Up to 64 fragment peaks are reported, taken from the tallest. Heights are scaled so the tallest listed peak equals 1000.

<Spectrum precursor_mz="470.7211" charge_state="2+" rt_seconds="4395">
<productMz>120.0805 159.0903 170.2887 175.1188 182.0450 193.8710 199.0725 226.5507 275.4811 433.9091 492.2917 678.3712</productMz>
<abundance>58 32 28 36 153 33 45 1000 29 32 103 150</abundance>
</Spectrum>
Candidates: {"DM[Oxidation]WGIFR": "98%"}
PTMs: oxidation on M2
Error: +0.4 ppm
Share of listed intensity explained: 25%
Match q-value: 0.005
Precursor neutral mass: 939.428 Da
Assigned peaks: 120.0805 (imm. F), 159.0903 (imm. W), 175.1188 (y1), 199.0725 (b2-CH4SO), 492.2917 (y4), 678.3712 (y5)

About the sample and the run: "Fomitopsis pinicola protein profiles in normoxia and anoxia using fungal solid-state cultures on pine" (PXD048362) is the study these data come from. This one is from Fomitopsis pinicola. Proteolytic enzyme: trypsin. Acquired on Orbitrap Exploris 480.